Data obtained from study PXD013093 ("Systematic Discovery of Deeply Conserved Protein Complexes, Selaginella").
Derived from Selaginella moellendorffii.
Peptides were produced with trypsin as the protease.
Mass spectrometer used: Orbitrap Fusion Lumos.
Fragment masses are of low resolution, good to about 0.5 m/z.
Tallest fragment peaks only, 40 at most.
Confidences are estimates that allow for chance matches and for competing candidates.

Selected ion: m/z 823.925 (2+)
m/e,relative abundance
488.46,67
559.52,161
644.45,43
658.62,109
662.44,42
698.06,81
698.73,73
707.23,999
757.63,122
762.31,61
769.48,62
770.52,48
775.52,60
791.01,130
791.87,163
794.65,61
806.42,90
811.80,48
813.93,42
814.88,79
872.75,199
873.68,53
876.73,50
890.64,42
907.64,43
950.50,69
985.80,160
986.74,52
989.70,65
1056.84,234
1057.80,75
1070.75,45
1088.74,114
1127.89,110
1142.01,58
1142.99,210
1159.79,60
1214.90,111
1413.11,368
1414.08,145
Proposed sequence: SM[Oxidation]PTSAALDVVANNLK
Posterior probability: 99%
Elemental formula: C69H119N19O25S; Theoretical neutral mass: 1645.8345 Da; Intensity explained: 73%; Bond coverage: 10 of 15; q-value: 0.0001; Observed mass: 1645.835 Da; Residues whose order the peaks leave open: S1-M2, P3-T4, N13-K16
Ion assignments:
m/z 488.46: y4
m/z 559.52: y5
m/z 658.62: y6
m/z 757.63: y7
m/z 872.75: y8
m/z 985.80: y9
m/z 1056.84: y10
m/z 1127.89: y11
m/z 1214.90: y12
m/z 1413.11: y14
m/z 707.23: y14 2+
m/z 662.44: b7
m/z 775.52: b8
m/z 890.64: b9
m/z 989.70: b10
m/z 1088.74: b11
m/z 1159.79: b12
m/z 698.06: y14-H2O 2+
m/z 644.45: b7-H2O
m/z 1070.75: b11-H2O
m/z 873.68: y8 iso1
m/z 986.74: y9 iso1
m/z 1057.80: y10 iso1
m/z 1414.08: y14 iso1